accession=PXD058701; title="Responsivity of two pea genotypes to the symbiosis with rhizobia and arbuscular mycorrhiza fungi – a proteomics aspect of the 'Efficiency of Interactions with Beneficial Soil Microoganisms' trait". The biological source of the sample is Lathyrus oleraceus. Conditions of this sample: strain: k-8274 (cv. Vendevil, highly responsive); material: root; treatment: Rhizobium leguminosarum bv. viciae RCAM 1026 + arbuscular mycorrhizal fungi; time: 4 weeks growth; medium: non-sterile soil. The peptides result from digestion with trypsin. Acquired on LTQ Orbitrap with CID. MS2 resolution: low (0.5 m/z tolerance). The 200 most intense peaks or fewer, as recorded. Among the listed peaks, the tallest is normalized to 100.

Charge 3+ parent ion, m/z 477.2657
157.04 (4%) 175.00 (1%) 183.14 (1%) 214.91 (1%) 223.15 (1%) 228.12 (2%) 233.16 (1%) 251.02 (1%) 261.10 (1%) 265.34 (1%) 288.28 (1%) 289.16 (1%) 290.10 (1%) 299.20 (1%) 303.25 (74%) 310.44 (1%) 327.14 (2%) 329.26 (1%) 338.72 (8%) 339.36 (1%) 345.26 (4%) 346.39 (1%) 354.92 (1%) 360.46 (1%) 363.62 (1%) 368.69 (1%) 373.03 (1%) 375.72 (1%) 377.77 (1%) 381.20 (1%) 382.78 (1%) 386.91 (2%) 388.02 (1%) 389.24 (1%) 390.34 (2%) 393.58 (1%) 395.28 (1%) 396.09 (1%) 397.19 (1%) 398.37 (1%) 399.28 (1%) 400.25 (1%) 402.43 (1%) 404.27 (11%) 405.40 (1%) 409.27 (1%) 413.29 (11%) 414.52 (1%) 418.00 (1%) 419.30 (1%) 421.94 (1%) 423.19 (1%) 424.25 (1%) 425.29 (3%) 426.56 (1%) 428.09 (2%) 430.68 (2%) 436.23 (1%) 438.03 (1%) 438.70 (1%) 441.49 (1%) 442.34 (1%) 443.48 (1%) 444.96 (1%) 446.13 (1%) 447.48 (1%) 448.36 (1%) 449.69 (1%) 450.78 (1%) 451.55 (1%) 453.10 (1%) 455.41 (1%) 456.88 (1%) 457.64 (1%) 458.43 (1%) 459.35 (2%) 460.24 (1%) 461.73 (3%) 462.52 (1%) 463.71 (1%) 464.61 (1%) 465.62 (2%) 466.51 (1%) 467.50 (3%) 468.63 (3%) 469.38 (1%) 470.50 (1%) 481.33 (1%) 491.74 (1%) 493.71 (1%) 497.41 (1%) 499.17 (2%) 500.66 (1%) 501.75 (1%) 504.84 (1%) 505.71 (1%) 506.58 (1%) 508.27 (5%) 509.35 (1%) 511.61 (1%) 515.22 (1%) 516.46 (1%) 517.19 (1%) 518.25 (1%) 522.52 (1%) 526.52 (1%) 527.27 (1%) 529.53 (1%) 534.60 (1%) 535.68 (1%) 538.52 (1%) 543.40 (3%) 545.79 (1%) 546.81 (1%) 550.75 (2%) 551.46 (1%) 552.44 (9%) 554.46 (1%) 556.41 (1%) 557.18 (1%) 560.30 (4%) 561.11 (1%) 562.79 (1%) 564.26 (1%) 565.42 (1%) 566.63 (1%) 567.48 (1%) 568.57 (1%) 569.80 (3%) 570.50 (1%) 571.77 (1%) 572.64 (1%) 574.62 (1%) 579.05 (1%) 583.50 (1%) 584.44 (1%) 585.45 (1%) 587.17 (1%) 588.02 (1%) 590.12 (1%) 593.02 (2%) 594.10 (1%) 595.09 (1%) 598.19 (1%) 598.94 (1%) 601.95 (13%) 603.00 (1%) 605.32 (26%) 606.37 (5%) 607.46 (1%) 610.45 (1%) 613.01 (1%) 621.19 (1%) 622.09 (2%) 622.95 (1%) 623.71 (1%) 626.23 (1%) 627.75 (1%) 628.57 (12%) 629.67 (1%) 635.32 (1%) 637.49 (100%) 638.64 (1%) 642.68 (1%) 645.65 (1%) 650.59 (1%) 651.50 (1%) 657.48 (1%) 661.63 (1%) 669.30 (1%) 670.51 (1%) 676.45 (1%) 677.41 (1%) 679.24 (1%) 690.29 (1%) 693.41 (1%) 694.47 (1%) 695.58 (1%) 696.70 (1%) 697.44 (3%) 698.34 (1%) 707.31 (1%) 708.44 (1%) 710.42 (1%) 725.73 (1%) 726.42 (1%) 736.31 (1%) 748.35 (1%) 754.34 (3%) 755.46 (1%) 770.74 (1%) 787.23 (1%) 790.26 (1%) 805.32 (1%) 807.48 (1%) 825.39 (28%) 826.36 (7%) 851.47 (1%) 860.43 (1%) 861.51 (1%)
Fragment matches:
345.26  y3
508.27  y4
605.32  y5
303.25  y5++
338.72  y6++
552.44  y10++
601.95  y11++
637.49  y12++
228.12  b3
754.34  b8
825.39  b9
413.29  b9++
461.73  b10++
404.27  b9-H2O++
628.57  b13++ or y12-H2O++
509.35  y4 isotope
606.37  y5 isotope
755.46  b8 isotope
826.36  b9 isotope
Interpretation: GVAVKDPSAPYGLR (0.99)
Mods: none
Chemical formula: C64H104N18O19
Theoretical neutral mass: 1428.7725 Da
Mass error: +1.9 ppm
Bond coverage: 7 of 13
Neutral mass: 1428.775 Da